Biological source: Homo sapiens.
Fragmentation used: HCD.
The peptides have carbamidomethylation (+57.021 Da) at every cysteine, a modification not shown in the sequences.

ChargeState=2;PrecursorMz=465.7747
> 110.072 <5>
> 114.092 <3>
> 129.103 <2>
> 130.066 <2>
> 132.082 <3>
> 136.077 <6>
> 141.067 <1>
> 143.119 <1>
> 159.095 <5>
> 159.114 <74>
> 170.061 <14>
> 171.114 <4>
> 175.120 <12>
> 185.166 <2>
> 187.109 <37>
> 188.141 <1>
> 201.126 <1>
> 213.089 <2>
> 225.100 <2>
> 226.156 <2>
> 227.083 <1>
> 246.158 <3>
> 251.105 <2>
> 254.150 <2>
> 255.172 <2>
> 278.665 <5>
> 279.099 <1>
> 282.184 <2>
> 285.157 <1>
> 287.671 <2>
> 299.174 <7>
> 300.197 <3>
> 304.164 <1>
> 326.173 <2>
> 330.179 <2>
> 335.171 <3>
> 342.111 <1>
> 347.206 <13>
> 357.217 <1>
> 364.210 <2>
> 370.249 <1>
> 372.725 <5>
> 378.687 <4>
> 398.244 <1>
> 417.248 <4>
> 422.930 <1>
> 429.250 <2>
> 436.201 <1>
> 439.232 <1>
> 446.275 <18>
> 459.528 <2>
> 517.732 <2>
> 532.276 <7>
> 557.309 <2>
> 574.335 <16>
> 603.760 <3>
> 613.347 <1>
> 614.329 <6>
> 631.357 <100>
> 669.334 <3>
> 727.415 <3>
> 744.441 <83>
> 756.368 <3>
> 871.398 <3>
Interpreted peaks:
175.120  y(1) +R
246.158  y(2) +A
347.206  y(3) +T
446.275  y(4) +V
574.335  y(5) +Q
287.671  y(5)++
631.357  y(6) +G
744.441  y(7) +I
372.725  y(7)++
187.109  b(2) +SV
300.197  b(3) +I
357.217  b(4) +G
330.179  y(3)-NH3
429.250  y(4)-NH3
557.309  y(5)-NH3
278.665  y(5)-H2O++
613.347  y(6)-H2O
614.329  y(6)-NH3
727.415  y(7)-NH3
364.210  y(7)-NH3++
282.184  b(3)-H2O
159.114  a(2)
143.119  internal IG-CO
171.114  internal IG
201.126  internal VT
285.157  internal GQV
299.174  internal IGQ
398.244  internal VIGQ
Assignment: SVIGQVTAR (prob. 99%)
Mods: none | Theoretical neutral mass: 929.5294 Da | Cleavages seen: 7 of 8 | Protein: Cadherin-8 (CDH8, P55286) | Residues whose order the peaks leave open: S1-V2